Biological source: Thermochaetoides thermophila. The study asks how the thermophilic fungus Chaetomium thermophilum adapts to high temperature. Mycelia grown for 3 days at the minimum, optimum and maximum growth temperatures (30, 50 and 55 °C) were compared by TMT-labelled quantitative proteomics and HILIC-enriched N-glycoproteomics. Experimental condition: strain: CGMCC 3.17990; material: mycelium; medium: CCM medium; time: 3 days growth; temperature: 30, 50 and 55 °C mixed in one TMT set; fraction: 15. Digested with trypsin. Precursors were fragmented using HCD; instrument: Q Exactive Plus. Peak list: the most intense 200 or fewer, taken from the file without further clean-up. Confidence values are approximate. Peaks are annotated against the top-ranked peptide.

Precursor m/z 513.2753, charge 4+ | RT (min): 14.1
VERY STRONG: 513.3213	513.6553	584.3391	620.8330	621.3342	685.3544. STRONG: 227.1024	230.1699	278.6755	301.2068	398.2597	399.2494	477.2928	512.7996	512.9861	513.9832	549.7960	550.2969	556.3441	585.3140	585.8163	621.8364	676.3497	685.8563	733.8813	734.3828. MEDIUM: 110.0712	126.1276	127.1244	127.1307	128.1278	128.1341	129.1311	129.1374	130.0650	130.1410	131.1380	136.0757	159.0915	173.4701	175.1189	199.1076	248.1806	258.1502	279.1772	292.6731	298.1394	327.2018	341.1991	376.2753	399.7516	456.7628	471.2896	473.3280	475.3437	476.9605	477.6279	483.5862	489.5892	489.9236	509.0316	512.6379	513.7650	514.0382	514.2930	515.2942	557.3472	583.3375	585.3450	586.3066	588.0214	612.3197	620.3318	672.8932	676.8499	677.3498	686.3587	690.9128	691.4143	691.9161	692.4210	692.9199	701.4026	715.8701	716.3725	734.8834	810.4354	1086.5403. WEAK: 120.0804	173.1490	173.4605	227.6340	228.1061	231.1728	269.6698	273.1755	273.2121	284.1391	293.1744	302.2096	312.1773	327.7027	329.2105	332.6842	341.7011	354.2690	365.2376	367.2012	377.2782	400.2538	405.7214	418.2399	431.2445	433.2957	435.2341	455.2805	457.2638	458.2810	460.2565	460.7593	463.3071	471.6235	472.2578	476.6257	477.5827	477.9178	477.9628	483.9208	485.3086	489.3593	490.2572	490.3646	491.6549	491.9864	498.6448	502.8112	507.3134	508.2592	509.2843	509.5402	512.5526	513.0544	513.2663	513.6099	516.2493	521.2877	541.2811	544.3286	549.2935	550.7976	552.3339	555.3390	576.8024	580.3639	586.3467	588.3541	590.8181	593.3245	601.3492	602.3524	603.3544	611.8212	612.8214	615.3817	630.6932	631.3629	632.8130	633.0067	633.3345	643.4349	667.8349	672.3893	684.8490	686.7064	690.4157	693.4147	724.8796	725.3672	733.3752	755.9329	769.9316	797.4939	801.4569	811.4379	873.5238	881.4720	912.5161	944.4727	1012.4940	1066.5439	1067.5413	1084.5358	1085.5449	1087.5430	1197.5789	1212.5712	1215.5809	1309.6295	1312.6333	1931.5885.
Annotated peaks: 175.1189 (y1) | 312.1773 (y2) | 797.4939 (y4) | 399.2494 (y4++) | 912.5161 (y5) | 456.7628 (y5++) | 521.2877 (y6++) | 549.7960 (y7++) | 585.3140 (y8++) | 620.8330 (y9++) | 685.3544 (y10++) | 733.8813 (y11++) | 489.5892 (y11+++) | 301.2068 (b1) | 398.2597 (b2) | 584.3391 (b3) | 810.4354 (b5) | 881.4720 (b6) | 541.2811 (y7-NH3++) | 576.8024 (y8-NH3++) | 612.3197 (y9-NH3++) | 676.3497 (y10-H2O++) | 724.8796 (y11-H2O++) | 725.3672 (y11-NH3++) | 273.2121 (a1) | 556.3441 (a3) | 199.1076 (int PE-CO) | 227.1024 (int PE) | 284.1391 (int PW) | 298.1394 (int PEA) | 601.3492 (int DK[TMT6plex]Q) | 110.0712 (Imm-H) | 159.0915 (Imm-W) | 230.1699 (whole tag) | 126.1276 (reporter ion) | 127.1244 (reporter ion) | 127.1307 (reporter ion) | 128.1278 (reporter ion) | 128.1341 (reporter ion) | 129.1311 (reporter ion) | 129.1374 (reporter ion) | 130.1410 (reporter ion) | 131.1380 (reporter ion) | 228.1061 (int PE isotope) | 231.1728 (whole tag isotope) | 302.2096 (b1 isotope) | 399.7516 (y4++ isotope) | 400.2538 (y4++ 2nd isotope) | 457.2638 (y5++ isotope) | 489.9236 (y11+++ isotope) | 490.2572 (y11+++ 2nd isotope) | 550.2969 (y7++ isotope) | 550.7976 (y7++ 2nd isotope) | 557.3472 (a3 isotope) | 585.3450 (b3 isotope) | 585.8163 (y8++ isotope) | 586.3467 (b3 2nd isotope) | 612.8214 (y9-NH3++ isotope) | 621.3342 (y9++ isotope) | 621.8364 (y9++ 2nd isotope) | 676.8499 (y10-H2O++ isotope) | 677.3498 (y10-H2O++ 2nd isotope) | 685.8563 (y10++ isotope) | 686.3587 (y10++ 2nd isotope) | 734.3828 (y11++ isotope) | 734.8834 (y11++ 2nd isotope) | 811.4379 (b5 isotope)
Best candidate: [TMT6plex]-APWPEAAGEDK[TMT6plex]QHR, 99%
Chemical formula: C85[13C]8H142N24[15N]2O26
Precursor mass error: -3.7 ppm
Source protein: glutamine--tRNA ligase (CTHT_0030930, G0S470)
Species: Chaetomium thermophilum
Observed mass: 2049.072 Da